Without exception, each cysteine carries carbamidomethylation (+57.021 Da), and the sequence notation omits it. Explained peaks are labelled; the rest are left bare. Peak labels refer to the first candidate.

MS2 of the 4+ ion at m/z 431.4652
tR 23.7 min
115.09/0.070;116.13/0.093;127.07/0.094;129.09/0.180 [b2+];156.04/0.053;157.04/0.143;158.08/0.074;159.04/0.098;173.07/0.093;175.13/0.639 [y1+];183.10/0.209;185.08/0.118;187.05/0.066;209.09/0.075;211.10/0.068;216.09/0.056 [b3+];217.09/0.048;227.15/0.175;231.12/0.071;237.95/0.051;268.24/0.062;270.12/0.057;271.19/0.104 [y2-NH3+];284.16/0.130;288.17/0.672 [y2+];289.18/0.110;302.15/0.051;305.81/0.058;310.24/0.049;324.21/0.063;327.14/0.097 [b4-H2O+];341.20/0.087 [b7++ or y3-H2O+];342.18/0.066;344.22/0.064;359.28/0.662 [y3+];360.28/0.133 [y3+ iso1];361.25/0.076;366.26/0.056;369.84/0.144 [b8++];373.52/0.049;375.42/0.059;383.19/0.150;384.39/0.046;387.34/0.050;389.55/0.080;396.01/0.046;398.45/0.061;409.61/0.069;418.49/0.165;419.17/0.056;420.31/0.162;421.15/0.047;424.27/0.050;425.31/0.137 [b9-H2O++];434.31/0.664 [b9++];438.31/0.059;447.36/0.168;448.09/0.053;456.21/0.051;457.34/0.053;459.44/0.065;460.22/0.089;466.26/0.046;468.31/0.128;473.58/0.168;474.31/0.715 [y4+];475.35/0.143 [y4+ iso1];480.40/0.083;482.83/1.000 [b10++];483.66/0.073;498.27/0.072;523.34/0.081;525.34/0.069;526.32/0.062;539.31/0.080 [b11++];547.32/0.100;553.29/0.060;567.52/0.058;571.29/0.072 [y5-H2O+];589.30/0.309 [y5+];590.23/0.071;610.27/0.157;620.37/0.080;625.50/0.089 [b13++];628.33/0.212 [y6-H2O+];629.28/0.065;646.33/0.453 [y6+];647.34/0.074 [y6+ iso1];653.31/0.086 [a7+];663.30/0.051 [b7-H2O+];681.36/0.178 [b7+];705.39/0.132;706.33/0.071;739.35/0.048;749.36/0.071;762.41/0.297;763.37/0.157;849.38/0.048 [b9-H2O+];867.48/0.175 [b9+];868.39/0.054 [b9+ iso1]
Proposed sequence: AGSEKAHGEPLGDDAIR
Confidence: 0.99
Modifications: none | Error: -0.9 ppm | Explained intensity: 54% | Protein: Transketolase (tkt, A0ABU5LTT5) | Protein positions: 284-300

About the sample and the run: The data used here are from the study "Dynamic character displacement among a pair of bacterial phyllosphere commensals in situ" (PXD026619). The study's record names Rhizobium sp. Leaf68 and Sphingomonas sp. Leaf257. Cleaved with trypsin. Fragmentation was carried out by HCD, with Orbitrap Fusion as the instrument. Fragments were measured at unit resolution, so match them within 0.5 m/z.